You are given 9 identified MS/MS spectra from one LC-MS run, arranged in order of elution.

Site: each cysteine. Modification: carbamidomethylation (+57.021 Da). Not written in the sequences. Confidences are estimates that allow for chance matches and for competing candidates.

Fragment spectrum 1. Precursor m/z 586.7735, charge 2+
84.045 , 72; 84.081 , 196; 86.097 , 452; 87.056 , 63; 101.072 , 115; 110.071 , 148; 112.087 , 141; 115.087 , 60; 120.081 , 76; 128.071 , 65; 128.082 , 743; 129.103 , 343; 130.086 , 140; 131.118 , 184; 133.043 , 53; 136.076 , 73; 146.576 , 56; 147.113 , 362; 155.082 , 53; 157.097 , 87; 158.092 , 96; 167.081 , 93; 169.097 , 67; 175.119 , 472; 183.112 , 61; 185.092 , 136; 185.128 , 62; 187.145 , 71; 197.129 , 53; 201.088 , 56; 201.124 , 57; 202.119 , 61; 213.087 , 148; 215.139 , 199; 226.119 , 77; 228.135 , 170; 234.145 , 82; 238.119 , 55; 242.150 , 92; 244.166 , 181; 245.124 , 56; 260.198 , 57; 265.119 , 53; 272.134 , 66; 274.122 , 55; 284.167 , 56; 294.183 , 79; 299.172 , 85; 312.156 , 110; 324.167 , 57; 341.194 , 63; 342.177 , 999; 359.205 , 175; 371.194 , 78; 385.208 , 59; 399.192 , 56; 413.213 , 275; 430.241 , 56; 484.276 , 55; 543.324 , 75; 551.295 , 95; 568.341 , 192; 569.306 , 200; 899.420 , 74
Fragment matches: 147.113 [y1 +K] | 341.194 [y3 +GH] | 569.306 [y5 +LD] | 899.420 [y8 +NTD] | 274.122 [b2 +LC] | 129.103 [y1-H2O] | 130.086 [y1-NH3] | 324.167 [y3-NH3] | 551.295 [y5-H2O] | 84.081 [imm. K-NH3] | 86.097 [imm. L/I] | 87.056 [imm. N] | 110.071 [imm. H] | 133.043 [imm. C(cam)]
Leading candidate: LCNTDLDGHK - 0.95
Calculated monoisotopic mass: 1171.5292 Da
Protein match: RRM domain-containing protein (rsp-8, Q9XTZ2)

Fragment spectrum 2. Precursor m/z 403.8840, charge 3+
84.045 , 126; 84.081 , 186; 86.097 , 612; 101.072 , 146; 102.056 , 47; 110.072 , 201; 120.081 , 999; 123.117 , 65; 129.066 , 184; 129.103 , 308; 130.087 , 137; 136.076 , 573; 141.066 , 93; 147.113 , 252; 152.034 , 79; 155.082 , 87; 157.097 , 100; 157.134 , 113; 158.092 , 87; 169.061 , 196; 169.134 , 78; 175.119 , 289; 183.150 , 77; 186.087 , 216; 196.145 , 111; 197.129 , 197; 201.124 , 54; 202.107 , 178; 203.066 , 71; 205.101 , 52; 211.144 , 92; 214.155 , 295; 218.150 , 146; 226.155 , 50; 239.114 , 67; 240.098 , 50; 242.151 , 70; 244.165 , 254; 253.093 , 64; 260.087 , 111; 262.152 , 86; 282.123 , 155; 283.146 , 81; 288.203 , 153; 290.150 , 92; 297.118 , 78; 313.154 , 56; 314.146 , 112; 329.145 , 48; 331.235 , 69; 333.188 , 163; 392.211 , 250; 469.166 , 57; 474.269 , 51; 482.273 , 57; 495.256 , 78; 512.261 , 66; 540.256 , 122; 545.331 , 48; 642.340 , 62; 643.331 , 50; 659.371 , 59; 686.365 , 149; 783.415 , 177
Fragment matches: 147.113 [y1 +K] | 244.165 [y2 +P] | 482.273 [y4 +TH] | 686.365 [y6 +GF] | 783.415 [y7 +P] | 392.211 [y7^2] | 186.087 [b2 +GQ] | 314.146 [b3 +Q] | 129.103 [y1-H2O] | 130.087 [y1-NH3] | 226.155 [y2-H2O] | 169.061 [b2-NH3] | 297.118 [b3-NH3] | 158.092 [a2] | 155.082 [int PG] | 183.150 [int IP-CO] | 211.144 [int IP] | 214.155 [int QI-CO] | 239.114 [int TH] | 242.151 [int QI] | 540.256 [int PGFTH] | 84.045 [imm. Q-NH3] | 84.081 [imm. K-NH3] | 86.097 [imm. L/I] | 101.072 [imm. Q] | 110.072 [imm. H] | 120.081 [imm. F]
Leading candidate: GQQIPGFTHPK - 0.99
Calculated monoisotopic mass: 1208.6302 Da
Protein match: TOG domain-containing protein (gcn-1, B3CJ34)

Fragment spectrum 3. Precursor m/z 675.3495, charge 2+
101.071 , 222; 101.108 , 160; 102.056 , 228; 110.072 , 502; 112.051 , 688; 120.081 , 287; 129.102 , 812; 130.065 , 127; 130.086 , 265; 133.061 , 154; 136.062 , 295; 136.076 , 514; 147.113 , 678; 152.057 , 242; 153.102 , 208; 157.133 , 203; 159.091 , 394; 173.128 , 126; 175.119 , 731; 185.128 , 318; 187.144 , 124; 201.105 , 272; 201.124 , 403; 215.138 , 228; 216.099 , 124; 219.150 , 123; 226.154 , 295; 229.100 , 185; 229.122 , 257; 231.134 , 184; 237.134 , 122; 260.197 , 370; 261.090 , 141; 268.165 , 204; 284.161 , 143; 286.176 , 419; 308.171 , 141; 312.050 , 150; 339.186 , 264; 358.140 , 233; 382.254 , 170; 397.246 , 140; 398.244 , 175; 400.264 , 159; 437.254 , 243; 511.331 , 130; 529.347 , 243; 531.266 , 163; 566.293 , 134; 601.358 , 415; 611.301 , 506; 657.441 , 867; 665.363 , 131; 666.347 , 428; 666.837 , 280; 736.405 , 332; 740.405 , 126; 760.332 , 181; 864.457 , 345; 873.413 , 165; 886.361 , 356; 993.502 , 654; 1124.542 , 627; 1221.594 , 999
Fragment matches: 175.119 [y1 +R] | 437.254 [y3 +YV] | 566.293 [y4 +E] | 665.363 [y5 +V] | 736.405 [y6 +A] | 864.457 [y7 +Q] | 993.502 [y8 +E] | 1124.542 [y9 +M] | 1221.594 [y10 +P] | 611.301 [y10^2] | 226.154 [b2 +KP] | 339.186 [b3-H2O] | 101.108 [a1] | 666.347 [precursor-H2O^2] | 666.837 [precursor-NH3^2] | 101.071 [imm. Q] | 102.056 [imm. E] | 136.076 [imm. Y]
Leading candidate: KPMEQAVEYVR - 0.99
Calculated monoisotopic mass: 1348.6809 Da
Protein match: Alcohol dehydrogenase 1 (adh-1, Q17334)

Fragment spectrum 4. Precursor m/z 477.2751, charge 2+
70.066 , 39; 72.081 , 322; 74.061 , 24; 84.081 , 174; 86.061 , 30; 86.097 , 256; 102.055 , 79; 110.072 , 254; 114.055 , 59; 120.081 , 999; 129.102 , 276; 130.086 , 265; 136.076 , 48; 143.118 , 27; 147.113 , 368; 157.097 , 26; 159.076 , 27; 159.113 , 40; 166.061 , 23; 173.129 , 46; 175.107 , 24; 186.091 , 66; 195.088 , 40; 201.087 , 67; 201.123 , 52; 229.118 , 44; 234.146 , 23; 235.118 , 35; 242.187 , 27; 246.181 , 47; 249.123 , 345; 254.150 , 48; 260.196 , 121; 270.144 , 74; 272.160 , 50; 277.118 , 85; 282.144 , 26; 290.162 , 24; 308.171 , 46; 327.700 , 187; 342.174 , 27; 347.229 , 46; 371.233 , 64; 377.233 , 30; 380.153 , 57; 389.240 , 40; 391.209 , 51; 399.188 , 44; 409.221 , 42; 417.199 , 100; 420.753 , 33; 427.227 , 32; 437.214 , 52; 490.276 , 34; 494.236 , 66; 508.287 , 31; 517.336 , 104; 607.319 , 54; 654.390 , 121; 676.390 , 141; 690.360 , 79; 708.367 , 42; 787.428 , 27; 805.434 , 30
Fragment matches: 147.113 [y1 +K] | 246.181 [y2 +V] | 347.229 [y3 +T] | 517.336 [y5 +GI] | 654.390 [y6 +H] | 327.700 [y6^2] | 377.233 [y7^2 +V] | 420.753 [y8^2 +S] | 114.055 [b1 +[Acetyl]-A] | 201.087 [b2 +S] | 437.214 [b4 +VH] | 494.236 [b5 +G] | 607.319 [b6 +I] | 708.367 [b7 +T] | 129.102 [y1-H2O] | 130.086 [y1-NH3] | 282.144 [b3-H2O] | 690.360 [b7-H2O] | 86.061 [a1] | 272.160 [a3] | 409.221 [a4] | 173.129 [int TV-CO] | 195.088 [int HG] | 201.123 [int TV] | 308.171 [int HGI] | 72.081 [imm. V] | 74.061 [imm. T] | 84.081 [imm. K-NH3] | 86.097 [imm. L/I] | 110.072 [imm. H]
Leading candidate: [Acetyl]-ASVHGITVK - 0.99
Calculated monoisotopic mass: 952.5342 Da
Protein match: Glutathione peroxidase 2 (gpx-2, O62327)

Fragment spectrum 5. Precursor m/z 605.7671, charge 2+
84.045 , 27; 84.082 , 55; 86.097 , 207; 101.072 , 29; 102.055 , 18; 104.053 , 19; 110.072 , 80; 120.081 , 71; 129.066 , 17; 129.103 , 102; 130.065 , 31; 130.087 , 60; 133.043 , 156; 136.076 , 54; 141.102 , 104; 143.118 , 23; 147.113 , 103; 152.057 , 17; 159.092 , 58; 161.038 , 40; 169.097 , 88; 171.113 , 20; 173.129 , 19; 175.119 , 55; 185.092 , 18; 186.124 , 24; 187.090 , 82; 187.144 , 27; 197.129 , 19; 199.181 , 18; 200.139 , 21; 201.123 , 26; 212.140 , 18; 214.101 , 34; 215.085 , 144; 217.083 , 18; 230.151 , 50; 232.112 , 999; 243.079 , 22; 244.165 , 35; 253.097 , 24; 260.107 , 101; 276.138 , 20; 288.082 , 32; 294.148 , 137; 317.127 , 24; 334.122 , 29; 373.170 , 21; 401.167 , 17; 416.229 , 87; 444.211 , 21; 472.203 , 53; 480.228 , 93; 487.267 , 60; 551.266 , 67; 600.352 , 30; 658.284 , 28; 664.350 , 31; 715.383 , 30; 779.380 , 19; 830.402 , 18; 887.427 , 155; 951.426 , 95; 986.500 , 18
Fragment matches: 147.113 [y1 +K] | 294.148 [y2 +M[Oxidation]] | 480.228 [y3 +W] | 551.266 [y4 +A] | 664.350 [y5 +I] | 779.380 [y6 +D] | 951.426 [y8 +GD] | 260.107 [b2 +CV] | 317.127 [b3 +G] | 129.103 [y1-H2O] | 130.087 [y1-NH3] | 230.151 [y2-CH4SO] | 276.138 [y2-H2O] | 416.229 [y3-CH4SO] | 487.267 [y4-CH4SO] | 600.352 [y5-CH4SO] | 715.383 [y6-CH4SO] | 830.402 [y7-CH4SO] | 887.427 [y8-CH4SO] | 986.500 [y9-CH4SO] | 133.043 [a1] | 232.112 [a2] | 288.082 [int GDD] | 334.122 [int WM[Oxidation]] | 401.167 [int GDDI] | 84.082 [imm. K-NH3] | 86.097 [imm. L/I] | 104.053 [imm. M] | 159.092 [imm. W]
Leading candidate: CVGDDIAWM[Oxidation]K - 0.99
Calculated monoisotopic mass: 1209.5158 Da

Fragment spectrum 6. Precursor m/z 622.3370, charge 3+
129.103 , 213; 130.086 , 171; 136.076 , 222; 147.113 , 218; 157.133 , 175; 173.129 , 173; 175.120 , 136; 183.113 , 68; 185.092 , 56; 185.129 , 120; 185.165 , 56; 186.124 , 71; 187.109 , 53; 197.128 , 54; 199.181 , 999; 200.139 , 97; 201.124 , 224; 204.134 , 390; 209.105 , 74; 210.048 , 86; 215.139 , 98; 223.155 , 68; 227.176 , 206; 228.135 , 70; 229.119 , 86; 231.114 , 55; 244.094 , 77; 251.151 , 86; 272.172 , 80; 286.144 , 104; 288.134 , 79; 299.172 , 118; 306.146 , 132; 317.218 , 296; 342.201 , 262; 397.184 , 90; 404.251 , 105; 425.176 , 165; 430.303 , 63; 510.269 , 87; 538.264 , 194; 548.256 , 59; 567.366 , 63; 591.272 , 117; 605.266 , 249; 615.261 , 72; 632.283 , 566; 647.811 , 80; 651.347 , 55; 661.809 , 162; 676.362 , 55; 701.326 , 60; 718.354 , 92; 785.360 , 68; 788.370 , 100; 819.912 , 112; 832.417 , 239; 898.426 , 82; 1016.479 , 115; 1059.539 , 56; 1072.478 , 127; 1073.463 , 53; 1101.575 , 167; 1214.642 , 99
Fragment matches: 147.113 [y1 +K] | 204.134 [y2 +G] | 317.218 [y3 +I] | 430.303 [y4 +I] | 567.366 [y5 +H] | 1101.575 [y9] | 1214.642 [y10 +L] | 676.362 [y11^2 +H] | 819.912 [y14^2 +DTA] | 227.176 [b2 +LI] | 342.201 [b3 +D] | 651.347 [b6 +TAH] | 718.354 [b12^2] | 129.103 [y1-H2O] | 130.086 [y1-NH3] | 186.124 [y2-H2O] | 187.109 [y2-NH3] | 199.181 [a2] | 425.176 [int DTAH] | 136.076 [imm. Y]
Leading candidate: LIDTAHLYQNEHIIGK - 0.99
Calculated monoisotopic mass: 1863.9843 Da
Protein match: NADP-dependent oxidoreductase domain-containing protein (exc-15, Q22352)

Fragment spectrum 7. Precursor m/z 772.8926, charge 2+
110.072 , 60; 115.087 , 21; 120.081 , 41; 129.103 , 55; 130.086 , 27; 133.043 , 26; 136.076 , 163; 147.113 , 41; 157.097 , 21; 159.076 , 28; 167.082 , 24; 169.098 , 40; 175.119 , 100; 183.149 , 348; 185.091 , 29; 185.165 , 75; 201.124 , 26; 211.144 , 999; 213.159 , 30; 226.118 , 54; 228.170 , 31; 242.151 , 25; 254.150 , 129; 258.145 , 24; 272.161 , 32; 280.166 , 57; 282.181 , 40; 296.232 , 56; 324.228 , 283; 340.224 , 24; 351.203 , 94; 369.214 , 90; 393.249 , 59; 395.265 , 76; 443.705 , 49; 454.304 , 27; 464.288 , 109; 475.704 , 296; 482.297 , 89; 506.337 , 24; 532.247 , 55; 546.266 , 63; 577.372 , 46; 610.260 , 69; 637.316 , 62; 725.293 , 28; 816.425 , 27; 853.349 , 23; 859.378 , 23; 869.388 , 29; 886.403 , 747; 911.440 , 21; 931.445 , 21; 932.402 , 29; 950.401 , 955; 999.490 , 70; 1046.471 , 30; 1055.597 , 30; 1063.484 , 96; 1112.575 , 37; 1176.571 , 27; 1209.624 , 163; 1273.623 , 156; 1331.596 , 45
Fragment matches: 175.119 [y1 +R] | 610.260 [y6] | 725.293 [y7 +D] | 853.349 [y8 +Q] | 950.401 [y9 +P] | 475.704 [y9^2] | 1063.484 [y10 +I] | 532.247 [y10^2] | 1176.571 [y11 +L] | 1273.623 [y12 +P] | 637.316 [y12^2] | 159.076 [b2 +AS] | 272.161 [b3 +I] | 369.214 [b4 +P] | 482.297 [b5 +L] | 546.266 [y6-CH4SO] | 886.403 [y9-CH4SO] | 443.705 [y9-CH4SO^2] | 999.490 [y10-CH4SO] | 1112.575 [y11-CH4SO] | 1209.624 [y12-CH4SO] | 254.150 [b3-H2O] | 351.203 [b4-H2O] | 464.288 [b5-H2O] | 577.372 [b6-H2O] | 454.304 [a5] | 324.228 [int IPL]
Leading candidate: ASIPLIPQDM[Oxidation]SGGSR - 0.99
Calculated monoisotopic mass: 1543.7664 Da
Protein match: HIG1 domain-containing protein (CELE_T20D3.6, O01257)

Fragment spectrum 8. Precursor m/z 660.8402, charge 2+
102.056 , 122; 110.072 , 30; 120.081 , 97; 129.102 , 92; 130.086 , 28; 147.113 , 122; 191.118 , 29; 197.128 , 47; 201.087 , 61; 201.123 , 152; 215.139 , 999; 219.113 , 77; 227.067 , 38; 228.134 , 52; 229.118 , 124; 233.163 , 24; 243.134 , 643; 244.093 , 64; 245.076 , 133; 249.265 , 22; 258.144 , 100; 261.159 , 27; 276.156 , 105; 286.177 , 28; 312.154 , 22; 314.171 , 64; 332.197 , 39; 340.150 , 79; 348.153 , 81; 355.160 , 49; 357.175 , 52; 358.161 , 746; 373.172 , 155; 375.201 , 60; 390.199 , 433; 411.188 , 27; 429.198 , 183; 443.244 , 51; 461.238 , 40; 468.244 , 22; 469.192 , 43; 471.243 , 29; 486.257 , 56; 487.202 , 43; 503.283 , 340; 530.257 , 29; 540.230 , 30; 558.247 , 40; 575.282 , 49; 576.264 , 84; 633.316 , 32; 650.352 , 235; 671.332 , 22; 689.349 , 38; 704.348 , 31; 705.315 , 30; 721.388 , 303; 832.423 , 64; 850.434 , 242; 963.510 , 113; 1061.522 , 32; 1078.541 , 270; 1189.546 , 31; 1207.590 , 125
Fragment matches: 147.113 [y1 +K] | 276.156 [y2 +E] | 390.199 [y3 +N] | 503.283 [y4 +L] | 650.352 [y5 +F] | 721.388 [y6 +A] | 850.434 [y7 +E] | 963.510 [y8 +L] | 1078.541 [y9 +D] | 1207.590 [y10 +E] | 243.134 [b2 +IE] | 358.161 [b3 +D] | 471.243 [b4 +L] | 129.102 [y1-H2O] | 130.086 [y1-NH3] | 258.144 [y2-H2O] | 373.172 [y3-NH3] | 486.257 [y4-NH3] | 832.423 [y7-H2O] | 1061.522 [y9-NH3] | 340.150 [b3-H2O] | 215.139 [a2] | 191.118 [int AF-CO] | 201.087 [int EA] | 201.123 [int DL-CO] | 219.113 [int AF] | 227.067 [int ED-H2O] | 228.134 [int LN] | 229.118 [int DL] | 233.163 [int FL-CO] | 244.093 [int NE] | 245.076 [int ED] | 261.159 [int FL] | 314.171 [int LEA] | 332.197 [int AFL] | 348.153 [int EAF] | 357.175 [int LNE] | 375.201 [int FLN] | 429.198 [int DLEA] | 461.238 [int LEAF] | 487.202 [int EDLE] | 102.056 [imm. E] | 120.081 [imm. F]
Leading candidate: IEDLEAFLNEK - 0.99
Calculated monoisotopic mass: 1319.6609 Da
Protein match: Large ribosomal subunit protein eL22 (rpl-22, P52819)

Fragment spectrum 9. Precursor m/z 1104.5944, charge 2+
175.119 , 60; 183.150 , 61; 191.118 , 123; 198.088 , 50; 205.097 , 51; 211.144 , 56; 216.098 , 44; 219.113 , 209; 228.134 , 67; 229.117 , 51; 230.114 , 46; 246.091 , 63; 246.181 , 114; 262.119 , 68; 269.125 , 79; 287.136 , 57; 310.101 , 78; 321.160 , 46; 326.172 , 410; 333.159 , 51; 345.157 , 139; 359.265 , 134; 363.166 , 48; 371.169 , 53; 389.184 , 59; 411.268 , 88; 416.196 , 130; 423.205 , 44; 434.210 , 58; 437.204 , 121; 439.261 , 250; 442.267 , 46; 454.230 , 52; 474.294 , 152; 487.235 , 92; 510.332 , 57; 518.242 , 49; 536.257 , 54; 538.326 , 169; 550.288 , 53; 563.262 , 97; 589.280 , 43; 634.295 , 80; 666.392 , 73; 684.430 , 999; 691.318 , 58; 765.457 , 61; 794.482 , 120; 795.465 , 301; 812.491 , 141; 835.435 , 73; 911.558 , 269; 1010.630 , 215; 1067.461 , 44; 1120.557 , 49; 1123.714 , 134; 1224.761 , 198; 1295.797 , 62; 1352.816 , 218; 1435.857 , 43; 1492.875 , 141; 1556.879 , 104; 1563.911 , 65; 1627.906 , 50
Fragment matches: 246.181 [y2 +VK] | 359.265 [y3 +L] | 474.294 [y4 +D] | 684.430 [y6 +PL] | 812.491 [y7 +Q] | 911.558 [y8 +V] | 1010.630 [y9 +V] | 1123.714 [y10 +L] | 1224.761 [y11 +T] | 1295.797 [y12 +A] | 1352.816 [y13 +G] | 1556.879 [y15 +GM[Oxidation]] | 1627.906 [y16 +A] | 219.113 [b2 +FA] | 423.205 [b4 +FG] | 794.482 [y7-H2O] | 795.465 [y7-NH3] | 1435.857 [y14-CH4SO] | 1492.875 [y15-CH4SO] | 1563.911 [y16-CH4SO] | 563.262 [b6-H2O] | 634.295 [b7-H2O] | 691.318 [b8-H2O] | 1067.461 [b12-H2O] | 191.118 [a2] | 183.150 [int PL-CO] | 198.088 [int GGT-H2O] | 205.097 [int FG] | 211.144 [int PL] | 216.098 [int GGT] | 228.134 [int VQ] | 229.117 [int LD] | 230.114 [int GTA] | 262.119 [int FGG] | 287.136 [int GGTA] | 326.172 [int PLD] | 333.159 [int AFGG] | 363.166 [int FGGT] | 454.230 [int QPLD] | 538.326 [int PLDLV]
Leading candidate: FAFGGTAGM[Oxidation]GATLVVQPLDLVK - 0.99
Calculated monoisotopic mass: 2207.1660 Da
Protein match: Mitochondrial 2-oxoglutarate/malate carrier protein (misc-1, P90992)

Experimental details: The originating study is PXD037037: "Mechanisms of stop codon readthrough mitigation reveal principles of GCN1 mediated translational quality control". Species listed for the study: Caenorhabditis elegans and Homo sapiens. Proteins were subjected to digestion with trypsin. Spectra from Q Exactive HF, fragmentation method HCD.